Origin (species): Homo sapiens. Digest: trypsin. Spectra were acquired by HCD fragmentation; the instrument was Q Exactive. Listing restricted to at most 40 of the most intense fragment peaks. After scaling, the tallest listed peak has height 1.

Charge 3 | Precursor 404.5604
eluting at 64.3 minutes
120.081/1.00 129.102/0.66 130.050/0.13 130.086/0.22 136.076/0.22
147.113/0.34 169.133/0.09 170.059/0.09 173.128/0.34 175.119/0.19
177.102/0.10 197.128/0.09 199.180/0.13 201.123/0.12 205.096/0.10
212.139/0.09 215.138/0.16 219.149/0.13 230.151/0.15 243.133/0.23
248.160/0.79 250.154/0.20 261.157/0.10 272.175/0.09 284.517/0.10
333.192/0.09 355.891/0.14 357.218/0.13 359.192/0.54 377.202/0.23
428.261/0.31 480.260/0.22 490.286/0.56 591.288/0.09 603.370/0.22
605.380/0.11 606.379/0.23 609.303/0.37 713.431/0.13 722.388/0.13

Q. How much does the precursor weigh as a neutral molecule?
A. 1210.659 Da, calculated as (m/z − 1.00728) × 3.

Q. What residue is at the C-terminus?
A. The residue is lysine (K).

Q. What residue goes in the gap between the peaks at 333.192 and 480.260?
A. The gap comes to 147.068. The residue that fits is phenylalanine (F), residue mass 147.068.

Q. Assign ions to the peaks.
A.
* 147.113 = y1+
* 248.160 = y2+
* 377.202 = y3+
* 490.286 = y4+
* 603.370 = y5+
* 333.192 = b3+
* 480.260 = b4+
* 609.303 = b5+
* 722.388 = b6+
* 129.102 = y1-H2O+
* 130.086 = y1-NH3+
* 230.151 = y2-H2O+
* 359.192 = y3-H2O+
* 591.288 = b5-H2O+
* 177.102 = int. FG-CO
* 205.096 = int. FG
* 215.138 = int. EI-CO
* 243.133 = int. EI
* 120.081 = Imm-F

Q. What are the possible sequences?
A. KFGFEIIETK, 0.99

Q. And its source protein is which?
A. N-alpha-acetyltransferase 50 (NAA50, Q9GZZ1), residues 126 to 135.

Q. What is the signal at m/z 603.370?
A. The signal at m/z 603.370 corresponds to y5+, namely the last 5 residues (IIETK), charge 1+.

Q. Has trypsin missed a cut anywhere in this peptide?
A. 1 (after K1).

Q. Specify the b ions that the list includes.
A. b3, b4, b5 and b6.